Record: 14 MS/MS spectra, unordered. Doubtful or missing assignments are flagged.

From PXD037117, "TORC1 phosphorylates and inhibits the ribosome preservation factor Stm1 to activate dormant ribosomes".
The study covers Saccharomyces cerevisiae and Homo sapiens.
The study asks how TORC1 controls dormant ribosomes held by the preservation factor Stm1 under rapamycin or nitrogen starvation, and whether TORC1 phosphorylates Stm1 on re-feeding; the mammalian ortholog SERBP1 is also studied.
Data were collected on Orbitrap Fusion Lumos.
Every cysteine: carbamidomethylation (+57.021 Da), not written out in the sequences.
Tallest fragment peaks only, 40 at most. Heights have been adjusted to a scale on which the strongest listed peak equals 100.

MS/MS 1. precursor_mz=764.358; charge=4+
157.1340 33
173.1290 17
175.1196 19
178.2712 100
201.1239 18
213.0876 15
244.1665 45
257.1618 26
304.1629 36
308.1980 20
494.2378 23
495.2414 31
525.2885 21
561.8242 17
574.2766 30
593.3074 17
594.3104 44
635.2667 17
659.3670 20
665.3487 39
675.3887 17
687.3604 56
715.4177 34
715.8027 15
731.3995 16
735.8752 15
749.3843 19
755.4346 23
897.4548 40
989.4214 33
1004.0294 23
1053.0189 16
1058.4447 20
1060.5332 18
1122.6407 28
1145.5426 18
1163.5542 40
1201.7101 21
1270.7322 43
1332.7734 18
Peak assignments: none
Possible identities: unassigned

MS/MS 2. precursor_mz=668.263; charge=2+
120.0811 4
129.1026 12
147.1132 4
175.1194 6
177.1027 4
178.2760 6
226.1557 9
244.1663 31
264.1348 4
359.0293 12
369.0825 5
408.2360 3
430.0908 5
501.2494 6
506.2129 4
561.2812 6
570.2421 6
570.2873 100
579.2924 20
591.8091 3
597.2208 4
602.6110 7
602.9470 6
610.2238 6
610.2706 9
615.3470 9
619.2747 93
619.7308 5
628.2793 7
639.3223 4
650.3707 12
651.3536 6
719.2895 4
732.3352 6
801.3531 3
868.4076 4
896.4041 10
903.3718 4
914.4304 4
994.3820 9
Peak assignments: 129.1026 y1-18, 147.1132 y1, 226.1557 y2-18, 244.1663 y2, 501.2494 y4, 506.2129 b4-98, 570.2873 y5-18, 619.2747 parent-98^2, 732.3352 y7, 801.3531 y8-98, 914.4304 y9-98, 994.3820 b9-98
Possible identities:
1) RS[Phospho]LS[Phospho]GSSPCPK [likely]
2) RS[Phospho]LSGSS[Phospho]PCPK [long shot]

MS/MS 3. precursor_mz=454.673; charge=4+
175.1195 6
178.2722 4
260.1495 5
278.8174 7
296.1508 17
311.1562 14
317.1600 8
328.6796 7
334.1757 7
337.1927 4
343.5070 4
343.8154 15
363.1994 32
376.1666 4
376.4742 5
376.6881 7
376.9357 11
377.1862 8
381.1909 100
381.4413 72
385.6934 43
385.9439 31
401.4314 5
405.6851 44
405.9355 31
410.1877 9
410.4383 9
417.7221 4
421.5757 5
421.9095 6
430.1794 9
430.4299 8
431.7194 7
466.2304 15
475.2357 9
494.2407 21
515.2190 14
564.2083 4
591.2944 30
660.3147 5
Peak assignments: 175.1195 y1, 260.1495 b4-98^2, 296.1508 y5^2, 328.6796 b5-98^2, 363.1994 y3, 430.1794 parent-98^4, 430.4299 parent-98^4 iso1, 494.2407 y4, 564.2083 b8-98^2, 591.2944 y5, 660.3147 y6-98
Possible identities:
1) RRHS[Phospho]HS[Phospho]HS[Phospho]PMSTR [near certain]
Backbone bonds with an ion: 4 of 12

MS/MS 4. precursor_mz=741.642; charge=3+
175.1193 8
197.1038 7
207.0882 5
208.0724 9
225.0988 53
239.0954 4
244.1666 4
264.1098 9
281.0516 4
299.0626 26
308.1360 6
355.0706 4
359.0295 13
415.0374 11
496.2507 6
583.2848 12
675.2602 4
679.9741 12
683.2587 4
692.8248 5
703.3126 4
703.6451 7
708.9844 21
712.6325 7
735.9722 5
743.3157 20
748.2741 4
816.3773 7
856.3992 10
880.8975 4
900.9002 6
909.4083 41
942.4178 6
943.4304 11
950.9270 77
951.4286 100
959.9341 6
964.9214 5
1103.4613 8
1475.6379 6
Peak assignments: 175.1193 y1, 197.1038 a2, 207.0882 b2-18, 225.0988 b2, 308.1360 b3-98, 496.2507 y4, 583.2848 y5, 675.2602 b11-18^2, 708.9844 parent-98^3, 712.6325 y17^3, 735.9722 parent-17^3, 743.3157 y6, 748.2741 b6, 816.3773 y13^2, 856.3992 y7, 880.8975 y14^2, 900.9002 y15-17^2, 909.4083 y15^2, 943.4304 y8, 950.9270 y16-98^2, 951.4286 y16-98^2 iso1, 1103.4613 y9, 1475.6379 y12
Possible identities:
1) SHT[Phospho]GERPFQCSLCSYASR [very likely]
Backbone bonds with an ion: 13 of 17

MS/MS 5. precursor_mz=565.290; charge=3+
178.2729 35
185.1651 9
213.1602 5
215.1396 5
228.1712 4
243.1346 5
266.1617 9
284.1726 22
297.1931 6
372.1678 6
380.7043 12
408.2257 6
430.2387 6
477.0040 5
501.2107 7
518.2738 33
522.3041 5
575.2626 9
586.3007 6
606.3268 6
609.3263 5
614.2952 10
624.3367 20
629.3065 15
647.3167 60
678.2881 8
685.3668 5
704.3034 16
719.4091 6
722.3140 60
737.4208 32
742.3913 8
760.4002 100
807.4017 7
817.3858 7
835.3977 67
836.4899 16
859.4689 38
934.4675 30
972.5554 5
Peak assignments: 185.1651 internal IV-28, 213.1602 internal IV, 215.1396 internal EI-28, 228.1712 b2, 243.1346 internal EI, 266.1617 y2-18, 284.1726 y2, 297.1931 b3-98, 372.1678 internal SFH, 380.7043 y6^2, 430.2387 y7^2, 501.2107 internal ESFH, 518.2738 y4, 575.2626 b5-18, 624.3367 b6-98, 629.3065 y5-18, 647.3167 y5, 704.3034 b6-18, 722.3140 b6, 737.4208 b7-98, 742.3913 y6-18, 760.4002 y6, 807.4017 a7, 817.3858 b7-18, 835.3977 b7, 836.4899 b8-98, 859.4689 y7, 934.4675 b8, 972.5554 y8
Possible identities:
1) KVS[Phospho]PTEIVLESFHK [near certain]
Backbone bonds with an ion: 7 of 13

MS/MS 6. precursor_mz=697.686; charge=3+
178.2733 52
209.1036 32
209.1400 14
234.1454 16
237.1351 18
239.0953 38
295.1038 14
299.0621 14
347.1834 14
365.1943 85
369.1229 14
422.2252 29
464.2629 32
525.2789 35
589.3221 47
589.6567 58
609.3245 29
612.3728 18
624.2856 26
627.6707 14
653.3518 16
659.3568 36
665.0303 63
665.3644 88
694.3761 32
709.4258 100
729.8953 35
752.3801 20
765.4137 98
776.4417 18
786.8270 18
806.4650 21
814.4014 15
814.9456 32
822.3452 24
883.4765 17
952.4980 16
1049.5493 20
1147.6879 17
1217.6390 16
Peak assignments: 209.1400 internal HV-28, 234.1454 y2, 237.1351 internal HV, 347.1834 b3-18, 365.1943 b3, 422.2252 y4, 464.2629 b4, 525.2789 y10^2, 609.3245 y12-98^2, 624.2856 y6, 665.0303 parent-98^3, 665.3644 parent-98^3 iso1, 694.3761 y14-98^2, 729.8953 y15-98^2, 752.3801 y7, 765.4137 y16-98^2, 776.4417 b8, 814.4014 y16^2, 814.9456 y17-98^2, 883.4765 y18-98^2, 952.4980 y9, 1049.5493 y10, 1217.6390 y12-98
Possible identities:
1) LNHVAAGLVS[Phospho]PSLKSDTSSK [near certain]
Backbone bonds with an ion: 9 of 19

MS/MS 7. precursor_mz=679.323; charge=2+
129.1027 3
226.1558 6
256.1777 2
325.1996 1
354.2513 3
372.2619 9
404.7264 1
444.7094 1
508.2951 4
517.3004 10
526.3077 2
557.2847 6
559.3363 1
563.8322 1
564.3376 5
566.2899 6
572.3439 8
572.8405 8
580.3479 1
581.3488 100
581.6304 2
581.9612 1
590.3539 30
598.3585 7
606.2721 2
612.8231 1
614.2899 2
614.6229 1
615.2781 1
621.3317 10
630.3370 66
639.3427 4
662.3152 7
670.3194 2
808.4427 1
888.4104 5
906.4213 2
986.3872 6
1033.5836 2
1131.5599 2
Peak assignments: 129.1027 y1-18, 226.1558 internal PK, 256.1777 b2, 325.1996 b3-98, 354.2513 y3-18, 372.2619 y3, 444.7094 b7-98^2, 557.2847 b9-98^2, 580.3479 y5-18, 598.3585 y5, 606.2721 b9^2, 630.3370 parent-98^2, 662.3152 b5-98, 670.3194 parent-18^2, 888.4104 b7-98, 986.3872 b7
Possible identities:
1) RVS[Phospho]RT[Phospho]PEPKK [near certain]
Backbone bonds with an ion: 4 of 9

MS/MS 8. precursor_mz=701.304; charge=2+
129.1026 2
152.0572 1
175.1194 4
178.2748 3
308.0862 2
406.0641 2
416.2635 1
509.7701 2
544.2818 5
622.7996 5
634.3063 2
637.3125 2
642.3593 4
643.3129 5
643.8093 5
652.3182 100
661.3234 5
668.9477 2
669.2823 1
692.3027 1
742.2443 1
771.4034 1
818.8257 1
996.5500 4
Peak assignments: none
Possible identities: unknown

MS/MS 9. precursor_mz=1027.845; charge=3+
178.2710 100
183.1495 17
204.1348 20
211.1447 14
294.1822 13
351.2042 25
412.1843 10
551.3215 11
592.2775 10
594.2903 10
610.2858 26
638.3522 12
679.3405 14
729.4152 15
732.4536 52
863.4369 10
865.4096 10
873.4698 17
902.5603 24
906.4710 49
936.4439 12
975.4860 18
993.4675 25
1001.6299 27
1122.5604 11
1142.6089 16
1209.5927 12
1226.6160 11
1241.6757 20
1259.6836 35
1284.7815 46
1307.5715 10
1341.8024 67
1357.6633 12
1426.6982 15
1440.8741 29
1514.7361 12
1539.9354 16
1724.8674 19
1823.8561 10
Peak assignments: none
Possible identities: not identified

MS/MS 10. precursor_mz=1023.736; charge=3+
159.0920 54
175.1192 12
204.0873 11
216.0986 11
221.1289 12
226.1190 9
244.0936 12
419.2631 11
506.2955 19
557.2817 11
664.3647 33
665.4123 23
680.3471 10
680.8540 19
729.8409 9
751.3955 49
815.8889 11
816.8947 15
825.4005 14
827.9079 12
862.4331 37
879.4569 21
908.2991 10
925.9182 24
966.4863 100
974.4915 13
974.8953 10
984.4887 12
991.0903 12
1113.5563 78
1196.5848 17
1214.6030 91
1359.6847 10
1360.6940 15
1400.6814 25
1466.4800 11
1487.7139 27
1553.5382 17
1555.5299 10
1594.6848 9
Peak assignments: none
Possible identities: unidentified

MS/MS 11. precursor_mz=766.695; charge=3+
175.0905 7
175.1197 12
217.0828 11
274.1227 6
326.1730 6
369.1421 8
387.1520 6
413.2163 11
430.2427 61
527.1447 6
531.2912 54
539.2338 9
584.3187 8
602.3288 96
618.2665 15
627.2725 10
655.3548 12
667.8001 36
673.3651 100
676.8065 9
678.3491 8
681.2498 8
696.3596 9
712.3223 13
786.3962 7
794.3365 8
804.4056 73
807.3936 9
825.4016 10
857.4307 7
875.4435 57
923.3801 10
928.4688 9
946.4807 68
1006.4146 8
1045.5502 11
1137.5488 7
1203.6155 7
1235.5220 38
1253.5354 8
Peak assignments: 175.1197 y1, 217.0828 b2, 274.1227 internal AAM, 387.1520 b4-98, 413.2163 y4-17, 430.2427 y4, 531.2912 y5, 584.3187 y6-18, 602.3288 y6, 655.3548 y7-18, 673.3651 y7, 681.2498 b6, 696.3596 b7-98, 786.3962 y8-18, 794.3365 b7, 804.4056 y8, 825.4016 b8-98, 857.4307 y9-18, 875.4435 y9, 923.3801 b8, 928.4688 y10-18, 946.4807 y10, 1006.4146 b9-18, 1045.5502 y11, 1203.6155 y13, 1235.5220 b12-18, 1253.5354 b12
Possible identities:
1) TDTS[Phospho]PVLETAGTVAAMAATPSAR [very likely]
2) TDT[Phospho]SPVLETAGTVAAMAATPSAR [long shot]
Backbone bonds with an ion: 14 of 22

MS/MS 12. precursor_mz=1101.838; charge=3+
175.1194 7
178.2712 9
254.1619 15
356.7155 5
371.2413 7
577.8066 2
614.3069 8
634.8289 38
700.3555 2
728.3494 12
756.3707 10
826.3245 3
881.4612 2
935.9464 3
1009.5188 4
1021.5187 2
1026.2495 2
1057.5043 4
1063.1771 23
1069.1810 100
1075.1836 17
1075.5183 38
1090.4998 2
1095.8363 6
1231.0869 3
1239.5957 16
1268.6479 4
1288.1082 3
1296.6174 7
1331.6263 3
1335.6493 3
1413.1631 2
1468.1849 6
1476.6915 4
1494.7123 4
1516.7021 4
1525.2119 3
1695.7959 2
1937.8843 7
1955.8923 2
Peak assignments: none
Possible identities: unassigned

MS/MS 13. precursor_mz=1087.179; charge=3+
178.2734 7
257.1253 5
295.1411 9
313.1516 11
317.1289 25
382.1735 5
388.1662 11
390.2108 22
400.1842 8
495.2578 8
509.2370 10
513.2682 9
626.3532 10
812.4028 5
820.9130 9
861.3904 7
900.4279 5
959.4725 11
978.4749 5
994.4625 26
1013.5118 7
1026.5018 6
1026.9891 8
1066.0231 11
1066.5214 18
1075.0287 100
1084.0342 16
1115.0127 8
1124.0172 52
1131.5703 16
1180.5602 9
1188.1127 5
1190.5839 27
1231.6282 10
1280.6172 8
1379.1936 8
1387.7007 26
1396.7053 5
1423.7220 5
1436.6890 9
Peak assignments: none
Possible identities: unknown

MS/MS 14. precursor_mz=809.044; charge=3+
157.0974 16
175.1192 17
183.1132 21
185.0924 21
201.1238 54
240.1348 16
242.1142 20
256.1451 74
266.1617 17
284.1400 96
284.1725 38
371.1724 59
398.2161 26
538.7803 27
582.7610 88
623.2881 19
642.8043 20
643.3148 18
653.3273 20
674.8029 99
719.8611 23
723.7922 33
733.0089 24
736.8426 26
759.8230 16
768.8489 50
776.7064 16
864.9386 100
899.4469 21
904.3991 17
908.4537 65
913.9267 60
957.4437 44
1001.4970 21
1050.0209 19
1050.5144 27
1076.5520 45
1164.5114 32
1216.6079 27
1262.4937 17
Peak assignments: none
Possible identities: unknown